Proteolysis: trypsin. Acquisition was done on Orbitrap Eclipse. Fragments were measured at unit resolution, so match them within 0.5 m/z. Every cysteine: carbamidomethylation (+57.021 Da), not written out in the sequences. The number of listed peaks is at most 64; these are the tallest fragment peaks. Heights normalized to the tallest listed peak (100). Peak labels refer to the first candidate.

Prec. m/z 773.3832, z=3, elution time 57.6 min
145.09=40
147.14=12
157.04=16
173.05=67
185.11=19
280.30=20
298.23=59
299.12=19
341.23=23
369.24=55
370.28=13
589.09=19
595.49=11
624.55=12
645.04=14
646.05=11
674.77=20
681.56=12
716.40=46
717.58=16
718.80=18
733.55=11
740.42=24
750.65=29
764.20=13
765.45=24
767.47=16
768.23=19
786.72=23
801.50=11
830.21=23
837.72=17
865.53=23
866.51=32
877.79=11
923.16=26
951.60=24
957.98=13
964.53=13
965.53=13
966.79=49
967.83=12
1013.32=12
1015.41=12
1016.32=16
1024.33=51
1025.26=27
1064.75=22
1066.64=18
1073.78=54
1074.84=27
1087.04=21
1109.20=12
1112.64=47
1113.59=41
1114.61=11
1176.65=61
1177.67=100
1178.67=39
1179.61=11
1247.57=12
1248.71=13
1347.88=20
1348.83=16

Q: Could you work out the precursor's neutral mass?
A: 2317.128 Da, where the mass equals 3 times (m/z − 1.00728).

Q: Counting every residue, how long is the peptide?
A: Peptide length = 22 residues.

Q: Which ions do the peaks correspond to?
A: 173.05 b2 | 369.24 b4-H2O | 1073.78 y20(2+) | 1024.33 y19(2+) | 966.79 y18(2+) | 716.40 y20(3+) | 145.09 a2 | 866.51 b9-H2O | 923.16 y17(2+) | 865.53 y16(2+) | 786.72 y14(2+) | 830.21 y15(2+) | 1347.88 y12 | 674.77 y12(2+) | 589.09 b6 | 1066.64 y9 | 767.47 precursor-H2O(3+) | 1348.83 y12 13C | 645.04 y18(3+) | 370.28 b4-H2O 13C | 147.14 y1 | 1013.32 b20(2+) | 1109.20 y21(2+)

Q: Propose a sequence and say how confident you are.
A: TAVDSDASHSPLATESLRDAFK
Reliability: very high

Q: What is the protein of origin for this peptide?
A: Uncharacterized protein (TGME49_234270, S8GEH3), residues 1514 to 1535.

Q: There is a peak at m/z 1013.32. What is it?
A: The m/z 1013.32 peak is b20(2+), meaning the first 20 residues (TAVDSDASHSPLATESLRDA), charge 2+.

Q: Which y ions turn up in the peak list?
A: y1, y9, y12, y14, y15, y16, y17, y18, y19, y20 and y21.